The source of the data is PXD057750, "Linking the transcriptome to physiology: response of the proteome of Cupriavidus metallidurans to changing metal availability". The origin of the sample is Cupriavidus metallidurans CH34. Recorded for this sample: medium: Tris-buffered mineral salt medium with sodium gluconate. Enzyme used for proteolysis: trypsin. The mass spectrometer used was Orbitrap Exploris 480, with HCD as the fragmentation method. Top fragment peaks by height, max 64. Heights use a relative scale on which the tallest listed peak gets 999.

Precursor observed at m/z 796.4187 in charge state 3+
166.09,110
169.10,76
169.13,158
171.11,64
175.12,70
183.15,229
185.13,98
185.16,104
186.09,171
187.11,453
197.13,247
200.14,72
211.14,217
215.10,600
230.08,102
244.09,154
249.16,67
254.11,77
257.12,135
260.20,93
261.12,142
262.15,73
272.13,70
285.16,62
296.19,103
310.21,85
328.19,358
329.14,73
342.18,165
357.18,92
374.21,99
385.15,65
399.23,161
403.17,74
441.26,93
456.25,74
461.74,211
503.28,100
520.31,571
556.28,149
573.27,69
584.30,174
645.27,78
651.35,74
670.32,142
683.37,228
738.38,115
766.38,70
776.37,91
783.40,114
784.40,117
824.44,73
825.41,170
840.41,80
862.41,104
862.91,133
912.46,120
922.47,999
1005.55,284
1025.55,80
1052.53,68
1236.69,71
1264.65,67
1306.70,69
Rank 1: DVLAGQVPIMVDNLPSSMPYIK
How sure: 99%
Precursor error: +2.8 ppm
Matched intensity: 71%
Taxon: Cupriavidus metallidurans
Observed mass: 2386.234 Da
Specificity: one end was not made by the enzyme
Order taken from the database: D1-V2, P8-L14, P19-Y20, I21-K22
Annotation: 169.13 = int VP-CO; 183.15 = int PI-CO; 185.13 = int LA; 186.09 = int GQ; 187.11 = a2+; 197.13 = int VP; 211.14 = int PI; 215.10 = b2+; 230.08 = int DN; 254.11 = int PSS-H2O; 257.12 = int AGQ; 260.20 = y2+; 261.12 = int PY; 272.13 = int PSS; 285.16 = int GQV; 310.21 = int VPI; 328.19 = b3+; 329.14 = int VDN; 342.18 = int PIM; 374.21 = int PYI; 399.23 = b4+; 403.17 = int PSSM; 441.26 = int VPIM; 456.25 = b5+; 461.74 = y8++; 520.31 = y4+; 556.28 = int PIMVD; 584.30 = b6+; 651.35 = y5+; 670.32 = int PIMVDN; 683.37 = b7+; 738.38 = y6+; 825.41 = y7+; 922.47 = y8+